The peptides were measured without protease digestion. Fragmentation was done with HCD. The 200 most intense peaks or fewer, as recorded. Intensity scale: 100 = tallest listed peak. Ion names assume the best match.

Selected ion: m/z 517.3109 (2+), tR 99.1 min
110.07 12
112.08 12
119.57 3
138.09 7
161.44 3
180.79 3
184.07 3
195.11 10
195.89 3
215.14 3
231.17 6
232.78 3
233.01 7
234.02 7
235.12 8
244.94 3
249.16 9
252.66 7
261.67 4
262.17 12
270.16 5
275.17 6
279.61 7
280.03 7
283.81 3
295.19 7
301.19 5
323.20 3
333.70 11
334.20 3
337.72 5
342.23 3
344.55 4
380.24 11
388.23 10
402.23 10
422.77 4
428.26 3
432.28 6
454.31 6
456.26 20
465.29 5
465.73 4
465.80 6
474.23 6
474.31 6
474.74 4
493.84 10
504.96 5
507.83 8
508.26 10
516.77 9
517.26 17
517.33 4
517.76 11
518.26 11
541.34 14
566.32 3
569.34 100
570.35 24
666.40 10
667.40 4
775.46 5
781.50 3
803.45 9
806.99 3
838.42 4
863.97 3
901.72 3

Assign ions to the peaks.
  231.17 y2+
  465.29 y4+
  456.26 b4+
  569.34 b5+
  666.40 b6+
  333.70 b6++
  803.45 b7+
  402.23 b7++
  428.26 a4+
  775.46 a7+
  454.31 internal RALL
  110.07 imm. H
  570.35 b5+ iso1
  667.40 b6+ iso1

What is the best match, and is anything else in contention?
DRALLPHVL (95%)